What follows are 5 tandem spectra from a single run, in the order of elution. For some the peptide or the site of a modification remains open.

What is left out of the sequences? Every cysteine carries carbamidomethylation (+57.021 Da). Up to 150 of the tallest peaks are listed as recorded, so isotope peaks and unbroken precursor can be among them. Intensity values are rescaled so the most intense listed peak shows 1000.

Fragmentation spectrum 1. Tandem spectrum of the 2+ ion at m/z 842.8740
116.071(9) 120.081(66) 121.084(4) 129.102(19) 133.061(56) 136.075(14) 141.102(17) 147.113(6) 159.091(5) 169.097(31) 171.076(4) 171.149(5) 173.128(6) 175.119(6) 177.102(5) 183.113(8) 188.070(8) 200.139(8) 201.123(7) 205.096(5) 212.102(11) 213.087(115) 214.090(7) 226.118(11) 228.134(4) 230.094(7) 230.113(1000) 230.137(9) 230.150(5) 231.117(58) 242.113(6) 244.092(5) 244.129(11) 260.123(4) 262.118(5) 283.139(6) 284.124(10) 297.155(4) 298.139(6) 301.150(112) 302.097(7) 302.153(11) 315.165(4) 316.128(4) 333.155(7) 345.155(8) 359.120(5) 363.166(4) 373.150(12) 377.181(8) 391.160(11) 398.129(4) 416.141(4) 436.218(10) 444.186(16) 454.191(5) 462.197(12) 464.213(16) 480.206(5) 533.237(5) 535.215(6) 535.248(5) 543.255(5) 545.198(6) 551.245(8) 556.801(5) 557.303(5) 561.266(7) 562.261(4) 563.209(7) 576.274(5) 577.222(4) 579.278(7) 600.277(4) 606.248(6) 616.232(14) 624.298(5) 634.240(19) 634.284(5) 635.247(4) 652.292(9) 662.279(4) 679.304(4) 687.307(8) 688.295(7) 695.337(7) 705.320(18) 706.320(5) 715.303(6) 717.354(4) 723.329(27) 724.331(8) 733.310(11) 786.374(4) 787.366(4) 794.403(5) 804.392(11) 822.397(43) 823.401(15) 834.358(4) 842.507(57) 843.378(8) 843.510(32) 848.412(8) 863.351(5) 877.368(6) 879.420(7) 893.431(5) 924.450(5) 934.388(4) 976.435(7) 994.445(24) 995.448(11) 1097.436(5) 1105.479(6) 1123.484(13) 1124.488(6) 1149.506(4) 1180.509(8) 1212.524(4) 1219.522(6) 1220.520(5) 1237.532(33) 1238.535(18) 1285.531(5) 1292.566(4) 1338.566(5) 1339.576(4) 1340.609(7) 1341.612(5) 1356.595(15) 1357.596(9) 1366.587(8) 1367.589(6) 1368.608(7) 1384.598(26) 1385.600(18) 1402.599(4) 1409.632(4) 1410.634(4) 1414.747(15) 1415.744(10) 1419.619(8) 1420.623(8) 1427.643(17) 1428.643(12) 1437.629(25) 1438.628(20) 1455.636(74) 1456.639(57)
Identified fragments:
133.061 → y1
230.113 → y2
562.261 → y6
863.351 → y9
244.129 → b2
301.150 → b3
464.213 → b4
551.245 → b5
652.292 → b6
723.329 → b7
822.397 → b8
879.420 → b9
994.445 → b10
1123.484 → b11
1180.509 → b12
1237.532 → b13
1384.598 → b14
1455.636 → b15
212.102 → y2-H2O
213.087 → y2-NH3
226.118 → b2-H2O
283.139 → b3-H2O
284.124 → b3-NH3
533.237 → b5-H2O
634.284 → b6-H2O
705.320 → b7-H2O
804.392 → b8-H2O
976.435 → b10-H2O
1105.479 → b11-H2O
1219.522 → b13-H2O
1366.587 → b14-H2O
1437.629 → b15-H2O
436.218 → a4
624.298 → a6
695.337 → a7
794.403 → a8
1356.595 → a14
1427.643 → a15
834.358 → parent-NH3²⁺
141.102 → internal-AP-CO
169.097 → internal-AP
177.102 → internal-GF-CO
205.096 → internal-GF
228.134 → internal-AVG
242.113 → internal-STA-H2O
244.092 → internal-EGG
260.123 → internal-STA
262.118 → internal-GGF
302.097 → internal-GDE
333.155 → internal-GGFA
359.120 → internal-GDEG
391.160 → internal-EGGF
120.081 → F immonium
136.075 → Y immonium
121.084 → F immonium 13C
214.090 → y2-NH3 13C
231.117 → y2 13C
302.153 → b3 13C
706.320 → b7-H2O 13C
724.331 → b7 13C
823.401 → b8 13C
995.448 → b10 13C
1124.488 → b11 13C
1220.520 → b13-H2O 13C
1238.535 → b13 13C
1357.596 → a14 13C
1367.589 → b14-H2O 13C
1385.600 → b14 13C
1428.643 → a15 13C
1438.628 → b15-H2O 13C
1456.639 → b15 13C
Sequence: DKGYSTAVGDEGGFAPN
ID confidence: very strong, 99%
Explained intensity: 79%
Measured neutral mass: 1683.733 Da
Residues whose order the peaks leave open: D1-K2

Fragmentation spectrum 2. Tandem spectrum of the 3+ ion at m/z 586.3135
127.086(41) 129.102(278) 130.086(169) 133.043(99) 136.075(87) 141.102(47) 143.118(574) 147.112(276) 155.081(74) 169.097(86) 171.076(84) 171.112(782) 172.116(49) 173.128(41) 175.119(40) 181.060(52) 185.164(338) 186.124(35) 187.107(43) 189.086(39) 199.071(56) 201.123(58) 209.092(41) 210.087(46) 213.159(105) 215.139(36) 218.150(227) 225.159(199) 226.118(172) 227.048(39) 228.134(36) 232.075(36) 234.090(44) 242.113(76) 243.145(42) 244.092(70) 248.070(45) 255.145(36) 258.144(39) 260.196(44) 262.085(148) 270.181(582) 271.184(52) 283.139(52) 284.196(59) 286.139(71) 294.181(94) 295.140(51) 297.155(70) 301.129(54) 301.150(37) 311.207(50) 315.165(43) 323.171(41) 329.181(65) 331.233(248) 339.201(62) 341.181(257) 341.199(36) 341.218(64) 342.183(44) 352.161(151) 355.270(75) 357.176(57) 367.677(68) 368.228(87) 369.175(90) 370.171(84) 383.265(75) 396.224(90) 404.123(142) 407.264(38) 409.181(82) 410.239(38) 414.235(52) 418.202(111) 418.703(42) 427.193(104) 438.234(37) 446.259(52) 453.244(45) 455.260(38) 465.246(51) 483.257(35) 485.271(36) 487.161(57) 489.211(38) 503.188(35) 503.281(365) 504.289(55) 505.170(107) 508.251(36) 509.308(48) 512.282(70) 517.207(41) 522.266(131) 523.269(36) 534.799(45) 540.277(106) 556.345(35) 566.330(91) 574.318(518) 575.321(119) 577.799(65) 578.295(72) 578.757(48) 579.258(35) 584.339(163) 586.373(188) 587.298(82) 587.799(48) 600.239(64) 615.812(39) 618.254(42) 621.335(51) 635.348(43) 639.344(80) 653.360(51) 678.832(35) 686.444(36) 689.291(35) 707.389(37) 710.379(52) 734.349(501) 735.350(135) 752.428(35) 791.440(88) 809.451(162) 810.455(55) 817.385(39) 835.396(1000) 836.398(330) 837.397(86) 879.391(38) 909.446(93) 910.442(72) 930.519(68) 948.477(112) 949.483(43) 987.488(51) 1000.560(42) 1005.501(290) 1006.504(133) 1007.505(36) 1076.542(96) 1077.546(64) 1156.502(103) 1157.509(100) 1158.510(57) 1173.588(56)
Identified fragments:
147.112 → y1
218.150 → y2
331.233 → y3
446.259 → y4
503.281 → y5
574.318 → y6
734.349 → y7
367.677 → y7²⁺
835.396 → y8
418.202 → y8²⁺
948.477 → y9
1005.501 → y10
1076.542 → y11
1173.588 → y12
615.812 → y13²⁺
171.112 → b2
270.181 → b3
383.265 → b4
584.339 → b7
752.428 → b9
809.451 → b10
129.102 → y1-H2O
130.086 → y1-NH3
201.123 → y2-NH3
485.271 → y5-H2O
817.385 → y8-H2O
987.488 → y10-H2O
578.295 → y12-H2O²⁺
678.832 → y15-H2O²⁺
509.308 → b6-H2O
566.330 → b7-H2O
791.440 → b10-H2O
143.118 → a2
355.270 → a4
556.345 → a7
127.086 → internal-GP-CO
141.102 → internal-PA-CO
155.081 → internal-GP
169.097 → internal-PA
185.164 → internal-VI-CO
213.159 → internal-VI
215.139 → internal-LT
226.118 → internal-GPA
232.075 → internal-CA
234.090 → internal-TC-CO
242.113 → internal-SGP
244.092 → internal-AGD
258.144 → internal-IGS
262.085 → internal-TC
283.139 → internal-GPAG
284.196 → internal-AVI
286.139 → internal-GDL
315.165 → internal-IGSG
339.201 → internal-PAGL
341.218 → internal-AVIG
357.176 → internal-AGDL
404.123 → internal-CAGD
133.043 → C(cam) immonium
172.116 → b2 13C
271.184 → b3 13C
418.703 → y8²⁺ 13C
504.289 → y5 13C
575.321 → y6 13C
735.350 → y7 13C
810.455 → b10 13C
836.398 → y8 13C
837.397 → y8 13C2
949.483 → y9 13C
1006.504 → y10 13C
1007.505 → y10 13C2
1077.546 → y11 13C
Sequence: VAVIGSGPAGLTCAGDLAK
ID confidence: moderate, 75%
Measured neutral mass: 1755.919 Da

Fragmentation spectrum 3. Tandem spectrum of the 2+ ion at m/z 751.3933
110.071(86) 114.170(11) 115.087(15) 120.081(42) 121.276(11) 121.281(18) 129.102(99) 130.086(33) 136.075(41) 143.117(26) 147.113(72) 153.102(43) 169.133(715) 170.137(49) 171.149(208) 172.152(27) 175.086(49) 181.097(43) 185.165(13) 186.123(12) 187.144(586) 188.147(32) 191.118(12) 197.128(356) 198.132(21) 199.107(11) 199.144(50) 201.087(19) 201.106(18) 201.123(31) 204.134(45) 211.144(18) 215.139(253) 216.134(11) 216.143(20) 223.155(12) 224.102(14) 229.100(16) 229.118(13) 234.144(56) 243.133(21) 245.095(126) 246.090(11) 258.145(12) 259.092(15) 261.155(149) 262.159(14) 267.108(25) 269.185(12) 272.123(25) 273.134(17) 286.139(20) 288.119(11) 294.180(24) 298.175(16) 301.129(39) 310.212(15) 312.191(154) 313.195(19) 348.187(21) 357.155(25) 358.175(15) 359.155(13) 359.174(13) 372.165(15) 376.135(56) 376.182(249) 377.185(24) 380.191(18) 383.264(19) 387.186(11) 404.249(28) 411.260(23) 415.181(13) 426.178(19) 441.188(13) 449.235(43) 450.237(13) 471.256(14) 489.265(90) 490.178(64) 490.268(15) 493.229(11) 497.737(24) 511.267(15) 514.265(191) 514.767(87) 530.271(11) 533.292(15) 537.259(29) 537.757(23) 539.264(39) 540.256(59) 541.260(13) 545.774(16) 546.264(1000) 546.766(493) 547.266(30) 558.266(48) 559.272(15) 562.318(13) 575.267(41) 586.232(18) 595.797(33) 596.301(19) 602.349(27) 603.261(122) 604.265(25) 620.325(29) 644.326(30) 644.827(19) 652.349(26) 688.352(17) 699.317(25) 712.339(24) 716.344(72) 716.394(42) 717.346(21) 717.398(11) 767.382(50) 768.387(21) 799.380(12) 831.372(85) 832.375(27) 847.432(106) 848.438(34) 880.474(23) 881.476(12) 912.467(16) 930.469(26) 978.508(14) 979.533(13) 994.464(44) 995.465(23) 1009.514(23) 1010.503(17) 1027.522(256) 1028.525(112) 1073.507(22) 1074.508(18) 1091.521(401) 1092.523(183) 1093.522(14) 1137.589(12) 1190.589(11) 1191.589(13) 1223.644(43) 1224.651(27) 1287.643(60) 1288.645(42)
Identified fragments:
147.113 → y1
204.134 → y2
261.155 → y3
376.182 → y4
489.265 → y5
602.349 → y6
716.394 → y7
847.432 → y8
994.464 → y9
497.737 → y9²⁺
1091.521 → y10
546.264 → y10²⁺
1190.589 → y11
595.797 → y11²⁺
1287.643 → y12
644.326 → y12²⁺
215.139 → b2
312.191 → b3
411.260 → b4
129.102 → y1-H2O
130.086 → y1-NH3
186.123 → y2-H2O
359.155 → y4-NH3
930.469 → y9-CH4SO
1027.522 → y10-CH4SO
514.265 → y10-CH4SO²⁺
1223.644 → y12-CH4SO
197.128 → b2-H2O
294.180 → b3-H2O
187.144 → a2
383.264 → a4
201.123 → internal-IN(deam)-CO
211.144 → internal-LP
229.118 → internal-IN(deam)
245.095 → internal-PM(ox)
246.090 → internal-MN
286.139 → internal-IN(deam)G
310.212 → internal-LPV
359.174 → internal-MNI
376.135 → internal-PM(ox)M
490.178 → internal-PM(ox)MN
603.261 → internal-PM(ox)MNI
716.344 → internal-PM(ox)MNII
188.147 → a2 13C
198.132 → b2-H2O 13C
216.143 → b2 13C
262.159 → y3 13C
313.195 → b3 13C
377.185 → y4 13C
490.268 → y5 13C
514.767 → y10-CH4SO²⁺ 13C
546.766 → y10²⁺ 13C
547.266 → y10²⁺ 13C2
596.301 → y11²⁺ 13C
604.265 → internal-PM(ox)MNI 13C
644.827 → y12²⁺ 13C
717.346 → internal-PM(ox)MNII 13C
717.398 → y7 13C
848.438 → y8 13C
995.465 → y9 13C
1028.525 → y10-CH4SO 13C
1092.523 → y10 13C
1093.522 → y10 13C2
1191.589 → y11 13C
1224.651 → y12-CH4SO 13C
1288.645 → y12 13C
Sequence: TLPVPM(ox)MNIIN(deam)GGK
ID confidence: strong, 95%
Explained intensity: 69%
Measured neutral mass: 1500.772 Da
Residues whose order the peaks leave open: T1-L2

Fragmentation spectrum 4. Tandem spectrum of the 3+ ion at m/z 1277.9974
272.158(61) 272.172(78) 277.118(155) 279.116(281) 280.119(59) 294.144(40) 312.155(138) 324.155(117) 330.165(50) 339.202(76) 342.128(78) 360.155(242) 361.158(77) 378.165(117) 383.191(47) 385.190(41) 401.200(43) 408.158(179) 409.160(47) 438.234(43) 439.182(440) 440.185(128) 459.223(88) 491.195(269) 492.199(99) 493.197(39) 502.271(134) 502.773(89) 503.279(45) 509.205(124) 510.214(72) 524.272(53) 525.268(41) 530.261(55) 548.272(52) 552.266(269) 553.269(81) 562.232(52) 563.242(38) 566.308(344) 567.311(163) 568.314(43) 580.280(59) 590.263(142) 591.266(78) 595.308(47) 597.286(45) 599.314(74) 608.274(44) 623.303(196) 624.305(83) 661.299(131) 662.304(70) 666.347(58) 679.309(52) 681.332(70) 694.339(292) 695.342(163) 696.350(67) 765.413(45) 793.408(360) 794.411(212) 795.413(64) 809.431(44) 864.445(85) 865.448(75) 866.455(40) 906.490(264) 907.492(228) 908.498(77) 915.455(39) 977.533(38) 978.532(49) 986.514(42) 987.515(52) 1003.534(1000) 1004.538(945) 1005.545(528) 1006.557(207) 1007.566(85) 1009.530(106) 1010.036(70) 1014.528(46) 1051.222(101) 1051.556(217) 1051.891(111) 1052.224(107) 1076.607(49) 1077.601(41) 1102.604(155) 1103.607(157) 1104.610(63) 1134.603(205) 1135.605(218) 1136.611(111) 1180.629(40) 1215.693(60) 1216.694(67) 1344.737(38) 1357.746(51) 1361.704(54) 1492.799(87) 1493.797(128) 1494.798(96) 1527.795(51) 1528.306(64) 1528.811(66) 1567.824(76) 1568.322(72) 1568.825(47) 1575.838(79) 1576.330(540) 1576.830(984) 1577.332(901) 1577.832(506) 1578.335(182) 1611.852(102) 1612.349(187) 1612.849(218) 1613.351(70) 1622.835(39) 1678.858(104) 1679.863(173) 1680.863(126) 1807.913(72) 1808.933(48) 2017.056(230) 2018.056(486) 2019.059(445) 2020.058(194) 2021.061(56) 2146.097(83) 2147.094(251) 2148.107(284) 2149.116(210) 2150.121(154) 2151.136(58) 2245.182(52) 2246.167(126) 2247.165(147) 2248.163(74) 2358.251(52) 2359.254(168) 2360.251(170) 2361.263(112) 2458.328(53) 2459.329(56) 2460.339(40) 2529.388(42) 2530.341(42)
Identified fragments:
272.172 → y2
566.308 → y4
681.332 → y5
809.431 → y6
906.490 → y7
1003.534 → y8
502.271 → y8²⁺
1102.604 → y9
1215.693 → y10
1492.799 → y13
1678.858 → y15
2017.056 → y18
2146.097 → y19
2245.182 → y20
2358.251 → y21
279.116 → b2
408.158 → b3
509.205 → b4
608.274 → b5
679.309 → b6
986.514 → y8-NH3
1567.824 → y29-H2O²⁺
491.195 → b4-H2O
590.263 → b5-H2O
661.299 → b6-H2O
580.280 → a5
272.158 → internal-TVA
312.155 → internal-ETV-H2O
330.165 → internal-ETV
339.202 → internal-PIQ
342.128 → internal-PED
360.155 → internal-FET-H2O
378.165 → internal-FET
401.200 → internal-ETVA
438.234 → internal-PPKD
525.268 → internal-PIQGE
280.119 → b2 13C
361.158 → internal-FET-H2O 13C
409.160 → b3 13C
492.199 → b4-H2O 13C
502.773 → y8²⁺ 13C
503.279 → y8²⁺ 13C2
567.311 → y4 13C
568.314 → y4 13C2
591.266 → b5-H2O 13C
662.304 → b6-H2O 13C
907.492 → y7 13C
908.498 → y7 13C2
987.515 → y8-NH3 13C
1004.538 → y8 13C
1005.545 → y8 13C2
1103.607 → y9 13C
1104.610 → y9 13C2
1216.694 → y10 13C
1493.797 → y13 13C
1494.798 → y13 13C2
1568.322 → y29-H2O²⁺ 13C
1568.825 → y29-H2O²⁺ 13C2
1679.863 → y15 13C
1680.863 → y15 13C2
2018.056 → y18 13C
2019.059 → y18 13C2
2020.058 → y18 13C3
2147.094 → y19 13C
2148.107 → y19 13C2
2149.116 → y19 13C3
2246.167 → y20 13C
2247.165 → y20 13C2
2248.163 → y20 13C3
2359.254 → y21 13C
2360.251 → y21 13C2
2361.263 → y21 13C3
Sequence: MFETVAP(ox)PEDVAAVLVEPIQGEGGYIVPPKDFFPR at M+1
ID confidence: weak, 45%
Other possibilities: MFETVAPP(ox)EDVAAVLVEPIQGEGGYIVPPKDFFPR at M+1 (weak, 45%)
Measured neutral mass: 3830.970 Da (M+1 peak)

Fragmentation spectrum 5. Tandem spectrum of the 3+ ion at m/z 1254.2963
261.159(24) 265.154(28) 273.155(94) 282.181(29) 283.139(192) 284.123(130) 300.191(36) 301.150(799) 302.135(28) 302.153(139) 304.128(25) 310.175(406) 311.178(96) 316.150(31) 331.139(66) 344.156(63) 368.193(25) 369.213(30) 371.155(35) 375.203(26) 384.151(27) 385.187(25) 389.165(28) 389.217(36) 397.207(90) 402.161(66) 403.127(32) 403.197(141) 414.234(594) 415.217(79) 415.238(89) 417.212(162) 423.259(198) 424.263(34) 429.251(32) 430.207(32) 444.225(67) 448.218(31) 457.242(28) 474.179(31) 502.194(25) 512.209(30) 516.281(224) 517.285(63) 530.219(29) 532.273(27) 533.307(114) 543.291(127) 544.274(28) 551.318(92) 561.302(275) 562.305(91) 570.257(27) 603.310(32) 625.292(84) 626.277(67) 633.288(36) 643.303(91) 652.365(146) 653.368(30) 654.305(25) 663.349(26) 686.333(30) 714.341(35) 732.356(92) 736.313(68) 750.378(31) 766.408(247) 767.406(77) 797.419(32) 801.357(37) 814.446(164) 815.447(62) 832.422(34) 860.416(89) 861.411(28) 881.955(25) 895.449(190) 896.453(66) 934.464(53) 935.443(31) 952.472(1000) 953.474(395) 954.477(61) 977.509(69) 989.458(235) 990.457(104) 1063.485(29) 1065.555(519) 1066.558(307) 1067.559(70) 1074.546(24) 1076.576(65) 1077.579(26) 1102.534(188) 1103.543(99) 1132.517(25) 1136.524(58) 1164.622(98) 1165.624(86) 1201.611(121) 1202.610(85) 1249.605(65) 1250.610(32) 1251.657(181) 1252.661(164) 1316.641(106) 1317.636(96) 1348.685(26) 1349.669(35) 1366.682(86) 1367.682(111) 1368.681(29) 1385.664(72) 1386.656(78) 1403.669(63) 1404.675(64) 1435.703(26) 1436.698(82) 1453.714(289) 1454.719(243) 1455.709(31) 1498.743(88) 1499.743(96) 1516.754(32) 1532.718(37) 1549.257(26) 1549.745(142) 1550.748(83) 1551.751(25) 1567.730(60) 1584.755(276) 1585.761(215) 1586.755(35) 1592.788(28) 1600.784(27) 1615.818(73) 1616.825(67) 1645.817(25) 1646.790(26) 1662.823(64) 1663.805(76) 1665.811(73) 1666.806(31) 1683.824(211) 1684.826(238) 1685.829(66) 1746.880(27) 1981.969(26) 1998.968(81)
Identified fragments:
310.175 → y2
423.259 → y3
551.318 → y4
652.365 → y5
766.408 → y6
895.449 → y7
952.472 → y8
1065.555 → y9
1164.622 → y10
1251.657 → y11
1366.682 → y12
1453.714 → y13
1584.755 → y14
1683.824 → y15
1998.968 → y18
301.150 → b3
414.234 → b4
561.302 → b5
814.446 → b8
977.509 → b9
1076.576 → b10
1349.669 → b13
1549.745 → b15
1662.823 → b16
533.307 → y4-H2O
934.464 → y8-H2O
935.443 → y8-NH3
1435.703 → y13-H2O
1436.698 → y13-NH3
1567.730 → y14-NH3
1665.811 → y15-H2O
283.139 → b3-H2O
284.123 → b3-NH3
397.207 → b4-NH3
543.291 → b5-H2O
544.274 → b5-NH3
797.419 → b8-NH3
1403.669 → b14-NH3
1532.718 → b15-NH3
273.155 → a3
261.159 → internal-LF
282.181 → internal-SVL-H2O
300.191 → internal-SVL
302.135 → internal-VDS
316.150 → internal-VSE
344.156 → internal-NTQ
389.165 → internal-SDSV
402.161 → internal-GENT
415.217 → internal-IVDS
417.212 → internal-PGVY
457.242 → internal-NTQI
516.281 → internal-PGVYV
603.310 → internal-PGVYVS
302.153 → b3 13C
311.178 → y2 13C
415.238 → b4 13C
424.263 → y3 13C
517.285 → internal-PGVYV 13C
562.305 → b5 13C
653.368 → y5 13C
767.406 → y6 13C
815.447 → b8 13C
896.453 → y7 13C
953.474 → y8 13C
954.477 → y8 13C2
1066.558 → y9 13C
1067.559 → y9 13C2
1077.579 → b10 13C
1165.624 → y10 13C
1252.661 → y11 13C
1367.682 → y12 13C
1368.681 → y12 13C2
1404.675 → b14-NH3 13C
1454.719 → y13 13C
1550.748 → b15 13C
1551.751 → b15 13C2
1585.761 → y14 13C
1586.755 → y14 13C2
1666.806 → y15-H2O 13C
1684.826 → y15 13C
1685.829 → y15 13C2
Sequence: NSVLFPGVYVSEGAEIVDSIVMSDSVIGENTQIYK at M+1
ID confidence: very strong, 99%
Explained intensity: 75%
Measured neutral mass: 3759.867 Da (M+1 peak)
Residues whose order the peaks leave open: N1-V3, P6-V8, S11-G13, A14-E15, D18-I20, Y34-K35

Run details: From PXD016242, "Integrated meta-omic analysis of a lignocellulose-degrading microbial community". Conditions of this sample: organism: SEM1b microbial consortium (Ruminiclostridium thermocellum, Coprothermobacter proteolyticus, Methanothermobacter thermautotrophicus and others); material: cells from culture; medium: spruce cellulose medium; time: 18 h. Protease for the digest: trypsin. For these measurements the instrument was Q Exactive and fragmentation was done by HCD.